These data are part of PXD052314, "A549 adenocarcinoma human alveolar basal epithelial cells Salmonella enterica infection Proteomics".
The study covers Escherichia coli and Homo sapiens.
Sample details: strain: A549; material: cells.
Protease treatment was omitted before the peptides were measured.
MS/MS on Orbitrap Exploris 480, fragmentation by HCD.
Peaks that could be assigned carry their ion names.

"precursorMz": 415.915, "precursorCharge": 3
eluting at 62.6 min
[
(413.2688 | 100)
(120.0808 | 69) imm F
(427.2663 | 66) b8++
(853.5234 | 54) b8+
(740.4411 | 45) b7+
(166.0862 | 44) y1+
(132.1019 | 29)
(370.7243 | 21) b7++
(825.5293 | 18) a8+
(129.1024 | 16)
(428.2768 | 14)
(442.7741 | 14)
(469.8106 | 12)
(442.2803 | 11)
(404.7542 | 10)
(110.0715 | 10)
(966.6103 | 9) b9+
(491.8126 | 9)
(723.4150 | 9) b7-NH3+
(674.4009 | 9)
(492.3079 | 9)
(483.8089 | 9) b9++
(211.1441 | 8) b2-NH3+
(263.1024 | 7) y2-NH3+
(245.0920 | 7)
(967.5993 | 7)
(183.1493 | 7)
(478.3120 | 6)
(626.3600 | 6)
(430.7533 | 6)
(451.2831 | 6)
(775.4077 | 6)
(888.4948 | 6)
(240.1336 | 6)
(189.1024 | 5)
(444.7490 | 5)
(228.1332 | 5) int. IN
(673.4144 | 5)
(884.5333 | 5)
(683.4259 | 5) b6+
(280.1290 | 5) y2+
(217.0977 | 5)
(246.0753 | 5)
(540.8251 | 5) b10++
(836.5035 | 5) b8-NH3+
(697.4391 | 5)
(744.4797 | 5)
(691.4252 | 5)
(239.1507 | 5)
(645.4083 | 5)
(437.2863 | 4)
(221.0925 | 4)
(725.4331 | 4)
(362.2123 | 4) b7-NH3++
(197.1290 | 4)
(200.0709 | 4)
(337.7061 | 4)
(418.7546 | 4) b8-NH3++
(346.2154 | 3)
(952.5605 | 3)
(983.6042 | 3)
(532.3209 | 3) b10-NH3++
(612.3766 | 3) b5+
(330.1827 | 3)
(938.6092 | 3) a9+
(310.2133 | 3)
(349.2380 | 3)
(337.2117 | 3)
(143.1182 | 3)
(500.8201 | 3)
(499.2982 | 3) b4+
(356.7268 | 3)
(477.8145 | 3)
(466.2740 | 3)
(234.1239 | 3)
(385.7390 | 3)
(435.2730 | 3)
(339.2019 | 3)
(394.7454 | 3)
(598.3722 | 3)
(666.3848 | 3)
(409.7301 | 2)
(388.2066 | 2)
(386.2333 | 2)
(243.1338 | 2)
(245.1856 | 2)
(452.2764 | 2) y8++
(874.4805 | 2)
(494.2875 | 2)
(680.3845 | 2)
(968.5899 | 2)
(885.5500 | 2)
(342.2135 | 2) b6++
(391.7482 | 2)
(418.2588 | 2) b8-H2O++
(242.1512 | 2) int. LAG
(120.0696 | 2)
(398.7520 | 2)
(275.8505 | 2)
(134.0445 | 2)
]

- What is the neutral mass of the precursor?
  1244.723 Da, i.e. (m/z − 1.00728) × 3.

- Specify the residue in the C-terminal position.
  F = phenylalanine.

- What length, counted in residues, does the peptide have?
  11 residues long.

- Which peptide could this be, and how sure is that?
  - KVDRLAGIINF, 0.99

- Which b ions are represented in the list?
  b4, b5, b6, b7, b8, b9 and b10.